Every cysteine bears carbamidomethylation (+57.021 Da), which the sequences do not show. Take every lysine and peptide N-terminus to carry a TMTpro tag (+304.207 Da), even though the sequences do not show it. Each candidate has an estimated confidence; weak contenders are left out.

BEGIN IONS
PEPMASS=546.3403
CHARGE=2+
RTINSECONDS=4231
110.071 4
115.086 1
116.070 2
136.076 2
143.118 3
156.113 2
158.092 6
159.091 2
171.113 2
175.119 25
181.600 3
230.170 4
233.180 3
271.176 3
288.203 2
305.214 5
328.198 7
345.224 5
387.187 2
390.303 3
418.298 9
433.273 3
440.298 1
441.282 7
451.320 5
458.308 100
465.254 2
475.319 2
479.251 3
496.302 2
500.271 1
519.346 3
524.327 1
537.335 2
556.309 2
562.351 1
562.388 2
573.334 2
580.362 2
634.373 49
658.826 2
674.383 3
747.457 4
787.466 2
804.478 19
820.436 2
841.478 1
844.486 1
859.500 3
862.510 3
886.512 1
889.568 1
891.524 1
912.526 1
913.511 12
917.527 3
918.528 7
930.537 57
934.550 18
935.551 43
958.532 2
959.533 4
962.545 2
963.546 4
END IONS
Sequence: LTDIGIR
How sure: very strong, 98%
PTMs: only the fixed ones
Formula: C42[13C]7H87N11[15N]2O14
Precursor mass error: -1.0 ppm
Matched intensity: 55%
Precursor neutral mass: 1090.666 Da
What each peak is: 175.119 y1, 288.203 y2, 345.224 y3, 458.308 y4, 573.334 y5, 674.383 y6, 418.298 b1, 519.346 b2, 634.373 b3, 747.457 b4, 804.478 b5, 158.092 y1-NH3, 271.176 y2-NH3, 328.198 y3-NH3, 440.298 y4-H2O, 441.282 y4-NH3, 556.309 y5-NH3, 390.303 a1, 537.335 prec-H2O²⁺, 143.118 int(IG-CO), 171.113 int(IG), 387.187 int(TDIG), 305.214 intact tag

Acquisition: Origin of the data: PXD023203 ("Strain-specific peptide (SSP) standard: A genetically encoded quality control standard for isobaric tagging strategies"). Species sampled: Mus musculus. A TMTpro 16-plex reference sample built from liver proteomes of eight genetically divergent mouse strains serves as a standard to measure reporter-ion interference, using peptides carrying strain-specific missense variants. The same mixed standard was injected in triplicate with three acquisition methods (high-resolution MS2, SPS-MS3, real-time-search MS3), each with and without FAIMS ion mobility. Conditions of this sample: material: liver; mixed channels: liver from 8 mouse strains (129S1/SvImJ, A/J, C57BL/6J, CAST/EiJ, NOD/ShiLtJ, NZO/HlLtJ, PWK/PhJ, WSB/EiJ). Digested with trypsin. Fragmentation by HCD; spectra measured on Orbitrap Eclipse.